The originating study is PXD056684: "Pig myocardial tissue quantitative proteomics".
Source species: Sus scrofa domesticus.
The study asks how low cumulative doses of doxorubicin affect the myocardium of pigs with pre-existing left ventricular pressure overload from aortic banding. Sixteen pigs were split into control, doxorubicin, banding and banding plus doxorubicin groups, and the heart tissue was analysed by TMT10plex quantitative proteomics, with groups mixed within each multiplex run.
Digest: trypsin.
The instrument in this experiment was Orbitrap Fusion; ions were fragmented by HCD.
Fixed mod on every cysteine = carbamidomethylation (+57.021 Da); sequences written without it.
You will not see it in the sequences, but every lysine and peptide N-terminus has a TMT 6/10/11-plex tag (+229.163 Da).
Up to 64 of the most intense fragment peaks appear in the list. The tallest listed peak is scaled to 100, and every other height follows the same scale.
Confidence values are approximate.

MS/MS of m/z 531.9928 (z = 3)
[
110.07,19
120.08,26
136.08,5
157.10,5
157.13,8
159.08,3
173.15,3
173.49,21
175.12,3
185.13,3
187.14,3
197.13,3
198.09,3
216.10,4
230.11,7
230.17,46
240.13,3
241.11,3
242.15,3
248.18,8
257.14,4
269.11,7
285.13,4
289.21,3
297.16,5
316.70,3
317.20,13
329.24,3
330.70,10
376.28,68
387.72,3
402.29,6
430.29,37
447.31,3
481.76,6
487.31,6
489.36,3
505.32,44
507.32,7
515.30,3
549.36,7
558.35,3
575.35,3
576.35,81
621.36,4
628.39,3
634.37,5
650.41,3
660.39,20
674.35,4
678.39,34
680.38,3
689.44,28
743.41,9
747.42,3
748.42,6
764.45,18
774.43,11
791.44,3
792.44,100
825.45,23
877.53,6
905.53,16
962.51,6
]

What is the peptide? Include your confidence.
SLFTNILAEK
Conf.: 99%

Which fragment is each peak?
120.08 → imm F
157.13 → int. LA-CO
185.13 → int. LA
198.09 → int. TN-H2O
216.10 → int. TN
230.17 → tag ion
289.21 → a1
317.20 → b1
376.28 → y1
402.29 → a2
430.29 → b2
487.31 → y2-H2O
505.32 → y2
549.36 → a3
558.35 → y3-H2O
576.35 → y3
660.39 → b4-H2O
689.44 → y4
764.45 → a5
774.43 → b5-H2O
792.44 → b5
877.53 → a6
905.53 → b6

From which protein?
Alpha-2-macroglobulin (A2M, A0A8D1N1B1), residues 72 to 81.

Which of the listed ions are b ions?
b1, b2, b5 and b6.